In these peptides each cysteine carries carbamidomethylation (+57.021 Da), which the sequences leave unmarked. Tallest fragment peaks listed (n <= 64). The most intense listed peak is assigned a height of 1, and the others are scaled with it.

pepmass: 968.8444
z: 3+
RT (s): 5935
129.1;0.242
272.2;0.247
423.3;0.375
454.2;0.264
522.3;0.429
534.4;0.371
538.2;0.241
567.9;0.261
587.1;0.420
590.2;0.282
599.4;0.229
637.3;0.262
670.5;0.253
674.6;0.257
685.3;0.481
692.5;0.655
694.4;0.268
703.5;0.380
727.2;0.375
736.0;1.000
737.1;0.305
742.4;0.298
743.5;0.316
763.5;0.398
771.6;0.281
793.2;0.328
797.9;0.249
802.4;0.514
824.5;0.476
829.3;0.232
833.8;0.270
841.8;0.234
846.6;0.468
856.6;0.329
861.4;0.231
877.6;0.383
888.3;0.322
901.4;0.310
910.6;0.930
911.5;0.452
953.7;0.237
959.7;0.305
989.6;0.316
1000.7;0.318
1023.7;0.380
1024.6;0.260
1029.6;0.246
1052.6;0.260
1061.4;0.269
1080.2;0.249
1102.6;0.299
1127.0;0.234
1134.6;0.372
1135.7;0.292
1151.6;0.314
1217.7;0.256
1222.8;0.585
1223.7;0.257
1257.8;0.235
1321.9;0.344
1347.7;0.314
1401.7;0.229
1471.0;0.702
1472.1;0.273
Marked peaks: {"910.6": "y8+", "692.5": "y6+", "1222.8": "y11+", "802.4": "b7+", "911.5": "y8+ M+1", "522.3": "y4+", "763.5": "y7+", "877.6": "b16++", "1023.7": "y9+", "703.5": "b6+", "423.3": "y3+", "1321.9": "y12+", "1151.6": "y10+", "590.2": "b5+", "694.4": "b12++", "1024.6": "y9+ M+1", "1223.7": "y11+ M+1", "674.6": "y6-H2O+", "129.1": "y1-H2O+", "1127.0": "b21-H2O++"}
Proposed sequence: AEIM[Oxidation]EIVQQSKNPVVAQLFAGIVM[Oxidation]EK [99%]
Modifications: oxidation on M4 and oxidation on M24; Precursor error: -0.8 ppm; Matched intensity: 36%; Bond coverage: 13 of 25; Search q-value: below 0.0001; Protein match: Myosin-A (O00934); Taxon: Toxoplasma gondii; Neutral mass: 2903.511 Da; Order not shown by the fragments: A1-E5, Q8-N12, P13-V14, G21-I22, M24-K26

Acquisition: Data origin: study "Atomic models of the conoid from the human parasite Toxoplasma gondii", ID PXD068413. Sample organism: Toxoplasma gondii. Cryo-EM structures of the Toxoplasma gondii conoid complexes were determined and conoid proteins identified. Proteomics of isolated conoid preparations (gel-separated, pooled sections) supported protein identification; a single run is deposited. Digested with trypsin. Measurements were performed with Orbitrap Eclipse as the instrument. Low-resolution MS/MS; allow 0.5 m/z on fragment masses.